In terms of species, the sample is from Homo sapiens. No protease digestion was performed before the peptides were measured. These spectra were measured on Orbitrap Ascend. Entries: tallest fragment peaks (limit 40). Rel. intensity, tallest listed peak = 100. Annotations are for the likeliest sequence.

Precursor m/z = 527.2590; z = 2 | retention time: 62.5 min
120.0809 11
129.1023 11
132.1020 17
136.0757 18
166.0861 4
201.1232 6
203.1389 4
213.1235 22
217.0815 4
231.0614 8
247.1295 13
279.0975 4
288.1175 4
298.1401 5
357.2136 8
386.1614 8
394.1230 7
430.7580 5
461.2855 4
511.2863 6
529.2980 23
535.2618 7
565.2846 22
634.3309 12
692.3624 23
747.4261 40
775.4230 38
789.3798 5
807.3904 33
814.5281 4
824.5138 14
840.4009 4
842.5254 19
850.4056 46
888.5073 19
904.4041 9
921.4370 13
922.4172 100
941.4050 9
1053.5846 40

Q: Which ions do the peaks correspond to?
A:
132.1020  y1 +L
247.1295  y2 +D
357.2136  b3 +KLD
529.2980  b5 +TA
692.3624  b6 +Y
807.3904  b7 +D
922.4172  b8 +D
511.2863  b5-H2O
789.3798  b7-H2O
904.4041  b8-H2O
288.1175  int. DTA
394.1230  int. YDD
136.0757  imm(Y)

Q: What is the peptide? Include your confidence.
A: KLDTAYDDL (prob. 99%)

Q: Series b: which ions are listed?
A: b3, b5, b6, b7 and b8.

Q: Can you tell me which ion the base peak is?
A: m/z: 922.4172 | Ion: b8 | Description: the first 8 residues (KLDTAYDD), charge 1+

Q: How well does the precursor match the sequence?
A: The calculated m/z equals 527.2586; accordingly, the error equals +0.8 ppm.